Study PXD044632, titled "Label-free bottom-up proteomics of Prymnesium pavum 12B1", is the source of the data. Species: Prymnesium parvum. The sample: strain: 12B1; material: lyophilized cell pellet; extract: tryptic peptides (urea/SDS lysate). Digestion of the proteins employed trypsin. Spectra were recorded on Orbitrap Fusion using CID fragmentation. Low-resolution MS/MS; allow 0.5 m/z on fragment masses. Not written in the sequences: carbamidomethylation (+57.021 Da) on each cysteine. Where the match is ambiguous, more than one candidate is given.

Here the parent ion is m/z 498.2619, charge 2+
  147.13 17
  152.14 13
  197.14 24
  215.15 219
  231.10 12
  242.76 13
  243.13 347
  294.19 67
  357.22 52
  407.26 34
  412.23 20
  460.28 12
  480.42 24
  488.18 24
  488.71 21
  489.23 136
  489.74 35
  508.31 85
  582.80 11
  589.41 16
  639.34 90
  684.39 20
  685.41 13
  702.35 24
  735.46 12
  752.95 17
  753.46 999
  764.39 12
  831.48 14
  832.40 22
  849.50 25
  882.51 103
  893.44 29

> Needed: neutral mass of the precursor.
Taking the proton mass 1.00728 off the m/z and then multiplying by 2 gives 994.509 Da.

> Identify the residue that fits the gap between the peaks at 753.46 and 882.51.
The gap equals 129.05 and corresponds to glutamate (E), which has a residue mass of 129.04.

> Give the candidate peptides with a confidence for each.
LENMTLFK
ID confidence: almost certain, 99%

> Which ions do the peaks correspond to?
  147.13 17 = y1
  152.14 13 = unknown
  197.14 24 = unknown
  215.15 219 = a2
  231.10 12 = unknown
  242.76 13 = unknown
  243.13 347 = b2
  294.19 67 = y2
  357.22 52 = b3
  407.26 34 = y3
  412.23 20 = unknown
  460.28 12 = unknown
  480.42 24 = unknown
  488.18 24 = b4
  488.71 21 = unknown
  489.23 136 = p-H2O^2
  489.74 35 = unknown
  508.31 85 = y4
  582.80 11 = unknown
  589.41 16 = unknown
  639.34 90 = y5
  684.39 20 = b6-H2O
  685.41 13 = unknown
  702.35 24 = b6
  735.46 12 = unknown
  752.95 17 = unknown
  753.46 999 = y6
  764.39 12 = unknown
  831.48 14 = unknown
  832.40 22 = b7-NH3
  849.50 25 = b7
  882.51 103 = y7
  893.44 29 = unknown

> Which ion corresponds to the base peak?
That peak, m/z 753.46, is y6: the last 6 residues (NMTLFK), charge 1+.

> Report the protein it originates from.
CS domain-containing protein (AB1Y20_012881, A0AB34IKK9), residues 49 to 56.

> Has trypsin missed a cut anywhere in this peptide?
No.

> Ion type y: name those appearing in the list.
y1, y2, y3, y4, y5, y6 and y7.